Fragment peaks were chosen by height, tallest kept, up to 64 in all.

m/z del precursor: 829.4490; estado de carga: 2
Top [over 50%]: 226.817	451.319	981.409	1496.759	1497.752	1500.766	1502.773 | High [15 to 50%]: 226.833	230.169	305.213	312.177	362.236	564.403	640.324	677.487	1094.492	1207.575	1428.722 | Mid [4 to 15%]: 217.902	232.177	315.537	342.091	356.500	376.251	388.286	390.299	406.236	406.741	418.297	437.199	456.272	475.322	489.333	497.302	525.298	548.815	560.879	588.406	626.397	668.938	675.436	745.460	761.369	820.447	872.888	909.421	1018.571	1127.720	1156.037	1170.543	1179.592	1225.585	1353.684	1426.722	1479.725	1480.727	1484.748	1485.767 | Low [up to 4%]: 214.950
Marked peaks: 451.319 y1 | 564.403 y2 | 677.487 y3 | 1018.571 y6 | 362.236 b1 | 525.298 b2 | 640.324 b3 | 981.409 b6 | 1094.492 b7 | 1207.575 b8 | 497.302 a2 | 820.447 precursor-H2O^2 | 342.091 DD[-18.0106]E internal | 305.213 tag ion
Possible sequences: {"[+304.2071]-GYDD[-18.0106]EDILK[+304.2071]": "35%", "[+304.2071]-GYDDED[-18.0106]ILK[+304.2071]": "35%", "[+304.2071]-GYDDE[-18.0106]DILK[+304.2071]": "15%"}
These differ only in where the modification sits.

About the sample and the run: Digestion protease: trypsin. Data were collected on Orbitrap Fusion Lumos.